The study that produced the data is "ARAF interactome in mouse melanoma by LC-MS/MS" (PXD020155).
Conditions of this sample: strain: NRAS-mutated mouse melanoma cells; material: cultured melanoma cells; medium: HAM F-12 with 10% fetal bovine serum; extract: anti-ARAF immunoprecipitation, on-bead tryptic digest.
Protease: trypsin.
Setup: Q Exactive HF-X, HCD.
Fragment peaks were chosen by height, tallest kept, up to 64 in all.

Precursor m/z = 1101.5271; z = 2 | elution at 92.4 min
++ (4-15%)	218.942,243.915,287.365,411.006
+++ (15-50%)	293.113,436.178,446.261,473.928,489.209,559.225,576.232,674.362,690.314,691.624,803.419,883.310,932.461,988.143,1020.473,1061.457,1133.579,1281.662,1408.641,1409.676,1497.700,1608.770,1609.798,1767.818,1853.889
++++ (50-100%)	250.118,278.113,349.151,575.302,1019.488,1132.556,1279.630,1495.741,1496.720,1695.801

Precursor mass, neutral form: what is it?
With 1.00728 as the proton mass, (m/z − 1.00728) × 2 = 2201.040 Da.

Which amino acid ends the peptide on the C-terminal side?
The residue is lysine (K).

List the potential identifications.
NYASASLSEFLSEEVEAEVK (confidence 0.99)

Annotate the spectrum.
a2 (250.12) | b2 (278.11) | b3 (349.15) | b4 (436.18) | y4 (446.26) | b5-H2O (489.21) | y5 (575.30) | b6-H2O (576.23) | y6 (674.36) | b7-NH3 (690.31) | y7 (803.42) | y8 (932.46) | y9 (1019.49) | y10 (1132.56) | y11 (1279.63) | y13 (1495.74) | y14 (1608.77) | y15 (1695.80) | y17 (1853.89)

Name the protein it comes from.
Nucleolar protein 58 (Nop58, Q6DFW4), residues 216 to 235.